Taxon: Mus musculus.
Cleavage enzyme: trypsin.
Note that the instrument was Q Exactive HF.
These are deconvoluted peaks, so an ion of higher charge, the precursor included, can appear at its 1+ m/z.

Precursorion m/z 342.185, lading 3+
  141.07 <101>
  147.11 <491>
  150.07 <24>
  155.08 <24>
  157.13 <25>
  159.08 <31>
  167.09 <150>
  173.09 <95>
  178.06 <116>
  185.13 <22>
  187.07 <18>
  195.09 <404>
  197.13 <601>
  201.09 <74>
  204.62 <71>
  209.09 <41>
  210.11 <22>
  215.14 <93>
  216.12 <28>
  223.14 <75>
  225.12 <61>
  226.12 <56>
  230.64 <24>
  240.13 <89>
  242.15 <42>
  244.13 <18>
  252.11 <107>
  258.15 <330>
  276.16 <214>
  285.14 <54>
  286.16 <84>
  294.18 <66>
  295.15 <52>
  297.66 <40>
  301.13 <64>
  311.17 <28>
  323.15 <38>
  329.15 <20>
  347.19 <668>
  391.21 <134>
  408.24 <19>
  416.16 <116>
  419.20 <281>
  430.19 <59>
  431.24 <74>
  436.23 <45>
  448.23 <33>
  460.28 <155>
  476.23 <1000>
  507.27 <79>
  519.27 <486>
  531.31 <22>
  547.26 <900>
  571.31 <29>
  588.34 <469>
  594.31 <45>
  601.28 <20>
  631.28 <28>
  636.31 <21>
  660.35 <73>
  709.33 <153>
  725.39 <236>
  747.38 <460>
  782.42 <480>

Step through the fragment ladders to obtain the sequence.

The precursor at m/z 342.185 with charge 3+ has a neutral mass of 1023.533 Da.

y-ion series, C-terminus onward, starting at 19.018 (water plus a proton):
y1 147.11: +128.09 = K
y2 276.16: +129.05 = E
y3 347.19: +71.03 = A
y4 460.28: +113.09 = L/I
y5 531.31: +71.03 = A
y6 588.34: +57.03 = G
y7 725.39: +137.05 = H
y8 782.42: +57.03 = G
Last y ion to whole peptide (MH+): 242.12 = a gap consistent with E + L/I, or K + N, or N + Q

The steps fix (242.12 Da)GHGALAEK, where a mass stands for residues that they leave open. L = Leu or Ile.

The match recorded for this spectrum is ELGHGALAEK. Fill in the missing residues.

242.12 Da is EL, whose residues add up to 242.127.
Its calculated mass is 1023.535 Da, and the precursor gives 1023.533.

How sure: 99%
Interpreted peaks:
y1	147.11
y2	276.16
y3	347.19
y4	460.28
y4++	230.64
y5	531.31
y6	588.34
y7	725.39
y8	782.42
y2-H2O	258.15
y6-NH3	571.31
y6-NH3++	286.16
b2-H2O	225.12
b4-H2O	419.20
b4-H2O++	210.11
b5-H2O	476.23
b6-H2O	547.26
b7-H2O	660.35
a2	215.14
int(AL-CO)	157.13
int(GH-CO)	167.09
int(AE-CO)	173.09
int(AL)	185.13
int(GH)	195.09
int(AE)	201.09
int(GAL)	242.15
int(GHG)	252.11
int(GHGA)	323.15